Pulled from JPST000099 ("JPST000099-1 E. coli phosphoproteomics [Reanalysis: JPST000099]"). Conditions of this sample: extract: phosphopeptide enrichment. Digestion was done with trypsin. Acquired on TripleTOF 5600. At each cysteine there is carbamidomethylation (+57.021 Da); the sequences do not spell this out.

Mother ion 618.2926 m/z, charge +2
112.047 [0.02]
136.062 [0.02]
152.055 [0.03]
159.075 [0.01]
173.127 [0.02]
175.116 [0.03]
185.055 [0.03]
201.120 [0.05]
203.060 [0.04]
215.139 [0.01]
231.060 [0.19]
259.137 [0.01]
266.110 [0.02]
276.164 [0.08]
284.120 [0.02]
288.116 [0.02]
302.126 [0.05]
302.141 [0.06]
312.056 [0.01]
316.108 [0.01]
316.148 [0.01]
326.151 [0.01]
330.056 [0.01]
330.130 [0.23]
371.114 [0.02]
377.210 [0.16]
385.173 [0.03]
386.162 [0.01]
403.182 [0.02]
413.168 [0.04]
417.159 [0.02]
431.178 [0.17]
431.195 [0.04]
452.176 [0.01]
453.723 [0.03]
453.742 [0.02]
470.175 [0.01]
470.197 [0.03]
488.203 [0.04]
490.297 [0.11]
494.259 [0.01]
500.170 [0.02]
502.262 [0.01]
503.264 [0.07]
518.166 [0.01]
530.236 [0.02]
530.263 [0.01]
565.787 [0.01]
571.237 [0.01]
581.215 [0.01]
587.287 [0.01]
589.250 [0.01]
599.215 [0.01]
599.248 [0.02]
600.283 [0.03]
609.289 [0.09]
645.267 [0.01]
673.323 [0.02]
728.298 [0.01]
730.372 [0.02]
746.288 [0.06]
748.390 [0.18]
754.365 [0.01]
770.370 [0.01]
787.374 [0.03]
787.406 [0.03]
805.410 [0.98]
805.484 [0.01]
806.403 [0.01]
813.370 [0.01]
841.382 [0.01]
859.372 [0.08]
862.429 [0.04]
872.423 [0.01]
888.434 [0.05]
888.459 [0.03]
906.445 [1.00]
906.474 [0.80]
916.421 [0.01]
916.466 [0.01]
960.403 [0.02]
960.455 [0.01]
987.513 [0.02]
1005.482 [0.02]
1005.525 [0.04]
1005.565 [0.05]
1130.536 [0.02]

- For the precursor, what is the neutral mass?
  The neutral mass is 1234.571 Da, from (m/z − 1.00728) × 2.

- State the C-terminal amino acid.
  Arginine, R.

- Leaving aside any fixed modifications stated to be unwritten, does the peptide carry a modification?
  No.

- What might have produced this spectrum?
  DDVTGEELTTR [0.99]

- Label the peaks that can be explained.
    906.445 y8
  805.410 y7
  330.130 b3
  231.060 b2
  748.390 y6
  431.178 b4
  377.210 y3
  490.297 y4
  609.289 prec-H2O 2+
  276.164 y2
  859.372 b8
  503.264 y9 2+
  746.288 b7
  888.434 y8-H2O
  1005.525 y9
  413.168 b4-H2O
  488.203 b5
  470.197 b5-H2O
  453.723 y8 2+
  787.406 y7-H2O
  175.116 y1
  417.159 int TGEE
  730.372 y6-H2O
  403.182 a4
  960.403 b9
  987.513 y9-H2O
  159.075 int TG
  316.148 int DVT
  494.259 y9-H2O 2+
  259.137 y2-NH3
  215.139 int LT